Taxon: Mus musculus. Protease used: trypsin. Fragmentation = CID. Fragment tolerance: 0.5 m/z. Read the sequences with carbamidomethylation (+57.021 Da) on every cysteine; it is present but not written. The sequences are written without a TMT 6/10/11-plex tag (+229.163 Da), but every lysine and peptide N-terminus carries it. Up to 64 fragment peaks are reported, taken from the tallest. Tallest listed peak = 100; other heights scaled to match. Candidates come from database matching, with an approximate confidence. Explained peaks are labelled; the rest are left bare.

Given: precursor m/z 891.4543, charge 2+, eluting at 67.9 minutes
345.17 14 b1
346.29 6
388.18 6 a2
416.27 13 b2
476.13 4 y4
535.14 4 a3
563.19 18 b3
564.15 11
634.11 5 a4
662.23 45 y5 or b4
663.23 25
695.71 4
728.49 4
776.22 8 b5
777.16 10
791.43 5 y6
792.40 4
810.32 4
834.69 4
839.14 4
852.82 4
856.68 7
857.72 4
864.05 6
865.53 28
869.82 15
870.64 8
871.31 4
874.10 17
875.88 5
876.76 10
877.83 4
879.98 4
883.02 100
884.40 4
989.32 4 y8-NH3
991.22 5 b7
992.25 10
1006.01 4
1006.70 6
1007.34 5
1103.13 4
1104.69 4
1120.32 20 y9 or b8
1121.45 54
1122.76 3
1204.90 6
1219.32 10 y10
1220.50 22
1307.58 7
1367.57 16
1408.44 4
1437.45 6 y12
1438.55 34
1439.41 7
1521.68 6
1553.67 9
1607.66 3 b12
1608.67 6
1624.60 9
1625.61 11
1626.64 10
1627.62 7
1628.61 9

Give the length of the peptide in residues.
13 residues long.

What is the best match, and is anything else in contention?
* DAFVNSQEWTLSR [99%]